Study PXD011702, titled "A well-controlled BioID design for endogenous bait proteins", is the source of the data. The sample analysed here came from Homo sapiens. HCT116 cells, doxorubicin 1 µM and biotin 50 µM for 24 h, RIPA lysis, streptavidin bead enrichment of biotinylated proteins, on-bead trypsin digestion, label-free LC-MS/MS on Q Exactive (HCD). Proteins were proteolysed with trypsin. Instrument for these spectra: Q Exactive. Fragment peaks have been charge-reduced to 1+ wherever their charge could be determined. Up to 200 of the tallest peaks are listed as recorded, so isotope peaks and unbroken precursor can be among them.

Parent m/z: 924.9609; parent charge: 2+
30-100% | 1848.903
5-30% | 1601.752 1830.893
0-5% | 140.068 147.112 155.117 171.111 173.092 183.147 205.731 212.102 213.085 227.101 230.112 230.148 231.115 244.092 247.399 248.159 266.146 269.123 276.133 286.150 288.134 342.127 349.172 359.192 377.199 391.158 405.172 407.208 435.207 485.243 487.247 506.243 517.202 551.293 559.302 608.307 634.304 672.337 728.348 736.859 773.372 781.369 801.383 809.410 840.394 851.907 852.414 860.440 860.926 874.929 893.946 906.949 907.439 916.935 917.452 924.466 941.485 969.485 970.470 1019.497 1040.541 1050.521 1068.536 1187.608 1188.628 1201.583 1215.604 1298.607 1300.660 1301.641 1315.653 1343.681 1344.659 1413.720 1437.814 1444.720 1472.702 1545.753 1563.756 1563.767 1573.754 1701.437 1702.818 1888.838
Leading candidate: ERPPAPSSFVFQEETK
Confidence: 99%
Monoisotopic mass: 1847.9054 Da
Precursor mass error: +1.0 ppm
Explained intensity: 82%
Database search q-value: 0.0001
Source protein: A-kinase anchor protein 12 (AKAP12, Q02952)
Protein positions: 1219-1234
Species: Homo sapiens
Order not fixed by the main ion series: P3-A5, S7-F9
Fragment matches: [(147.112, "y1"), (230.148, "y2-H2O"), (248.159, "y2"), (266.146, "internal PPA"), (269.123, "b2-NH3"), (286.150, "b2"), (359.192, "y3-H2O"), (377.199, "y3"), (405.172, "internal FQE"), (485.243, "b9 2+"), (506.243, "y4"), (551.293, "b5"), (608.307, "b11 2+"), (634.304, "y5"), (672.337, "b12 2+"), (728.348, "b13-NH3 2+"), (736.859, "b13 2+"), (773.372, "y14-H2O 2+"), (781.369, "y6"), (801.383, "b14 2+"), (851.907, "b15 2+"), (852.414, "b15 2+ isotope"), (860.440, "y15 2+"), (941.485, "a9"), (969.485, "b9"), (1040.541, "a10"), (1050.521, "b10-H2O"), (1068.536, "b10"), (1187.608, "a11"), (1201.583, "y10"), (1215.604, "b11"), (1298.607, "y11"), (1343.681, "b12"), (1444.720, "a13"), (1472.702, "b13"), (1545.753, "y14-H2O"), (1563.767, "y14"), (1573.754, "a14"), (1601.752, "b14"), (1702.818, "b15"), (1848.903, "precursor")]